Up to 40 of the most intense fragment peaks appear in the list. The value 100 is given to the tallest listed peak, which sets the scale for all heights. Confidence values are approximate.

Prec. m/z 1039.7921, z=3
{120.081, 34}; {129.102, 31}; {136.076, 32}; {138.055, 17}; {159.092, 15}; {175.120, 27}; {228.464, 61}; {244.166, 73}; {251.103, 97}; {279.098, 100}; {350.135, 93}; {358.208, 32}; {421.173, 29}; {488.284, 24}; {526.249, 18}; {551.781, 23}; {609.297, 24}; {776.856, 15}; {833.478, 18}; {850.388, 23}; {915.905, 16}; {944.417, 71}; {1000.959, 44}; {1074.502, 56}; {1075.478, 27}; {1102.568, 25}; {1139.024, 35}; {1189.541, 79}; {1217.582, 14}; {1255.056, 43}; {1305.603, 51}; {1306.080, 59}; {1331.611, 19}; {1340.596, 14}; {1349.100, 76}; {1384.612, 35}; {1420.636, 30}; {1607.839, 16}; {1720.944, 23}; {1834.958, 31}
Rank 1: DYAASTMTEFLGMFGYDDQNTRDELAR (99%)
Modified residues: none
Elemental formula: C133H197N35O48S2
Monoisotopic mass: 3116.3492 Da
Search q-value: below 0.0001
Precursor neutral mass: 3116.354 Da
Residues the ladder does not order: D1-Y2, G15-D17, Q19-D23, E24-A26
Marked peaks: y1 at 175.12, y4 at 488.28, y9 at 1102.57, y9++ at 551.78, y10 at 1217.58, y10++ at 609.30, y13++ at 776.86, y14++ at 850.39, y15++ at 915.91, y16++ at 944.42, y17++ at 1000.96, y18++ at 1074.50, y19++ at 1139.02, y20++ at 1189.54, y21++ at 1255.06, y22++ at 1305.60, y23++ at 1349.10, y24++ at 1384.61, b2 at 279.10, b3 at 350.14, b4 at 421.17, y23-NH3++ at 1340.60, a2 at 251.10, immonium F at 120.08, immonium Y at 136.08

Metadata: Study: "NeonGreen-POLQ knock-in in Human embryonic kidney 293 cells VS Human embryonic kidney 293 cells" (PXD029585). Taxonomy: Homo sapiens. Experimental condition: strain: HEK-293T; material: nuclear extract; extract: mNeonGreen-Trap immunoprecipitation. Protease: trypsin. Spectra from Orbitrap Exploris 480, fragmentation method HCD.